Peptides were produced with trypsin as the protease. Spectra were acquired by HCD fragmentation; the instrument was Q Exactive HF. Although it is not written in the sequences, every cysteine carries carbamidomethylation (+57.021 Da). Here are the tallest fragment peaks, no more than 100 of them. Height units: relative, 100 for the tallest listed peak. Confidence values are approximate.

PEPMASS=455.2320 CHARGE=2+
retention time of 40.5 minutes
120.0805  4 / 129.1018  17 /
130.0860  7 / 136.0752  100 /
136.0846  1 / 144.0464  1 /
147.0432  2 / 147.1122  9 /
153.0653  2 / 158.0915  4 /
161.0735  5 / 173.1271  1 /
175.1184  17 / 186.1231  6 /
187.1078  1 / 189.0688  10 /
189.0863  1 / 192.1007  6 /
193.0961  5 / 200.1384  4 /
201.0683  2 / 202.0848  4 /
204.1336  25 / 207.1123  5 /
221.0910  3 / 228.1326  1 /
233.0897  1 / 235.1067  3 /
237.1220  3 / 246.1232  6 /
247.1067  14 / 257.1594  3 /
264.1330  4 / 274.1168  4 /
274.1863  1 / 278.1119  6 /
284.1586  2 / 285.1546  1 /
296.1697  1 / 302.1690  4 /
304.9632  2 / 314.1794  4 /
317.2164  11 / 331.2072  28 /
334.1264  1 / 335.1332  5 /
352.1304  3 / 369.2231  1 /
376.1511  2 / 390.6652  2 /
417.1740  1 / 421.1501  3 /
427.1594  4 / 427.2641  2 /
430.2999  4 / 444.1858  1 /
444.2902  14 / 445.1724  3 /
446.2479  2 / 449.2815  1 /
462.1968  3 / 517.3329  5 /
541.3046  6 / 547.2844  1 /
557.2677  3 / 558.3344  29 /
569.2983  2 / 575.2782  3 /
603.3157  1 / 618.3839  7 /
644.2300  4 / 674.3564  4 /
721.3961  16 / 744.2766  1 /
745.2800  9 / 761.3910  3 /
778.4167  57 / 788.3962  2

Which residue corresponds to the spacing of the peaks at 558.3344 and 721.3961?
The residue matching the gap of 163.0617 is tyrosine (Y), residue mass 163.0633.

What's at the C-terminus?
R (arginine).

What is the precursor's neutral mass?
908.449 Da, i.e. (m/z − 1.00728) × 2.

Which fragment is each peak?
ion	m/z
immonium Y	136.08
y1-NH3	158.09
a2	161.07
y1	175.12
b2	189.07
int(GY-CO)	193.10
int(NI-CO)	200.14
int(GY)	221.09
int(NI)	228.13
y2-NH3	257.16
y2	274.19
int(YN)	278.11
int(NIG)	285.15
y3-NH3	314.18
y3	331.21
int(GYN)	335.13
b3	352.13
y4-NH3	427.26
y4	444.29
y5-NH3	541.30
y5	558.33
y6	721.40
y7-NH3	761.39
y7	778.42

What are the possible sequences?
MGYNIGVR
Match probability: 99%

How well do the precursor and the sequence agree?
theoretical_mz=455.2342; error=-4.8 ppm.

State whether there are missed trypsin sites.
None.

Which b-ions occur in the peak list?
b2 and b3.

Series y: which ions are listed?
y1, y2, y3, y4, y5, y6 and y7.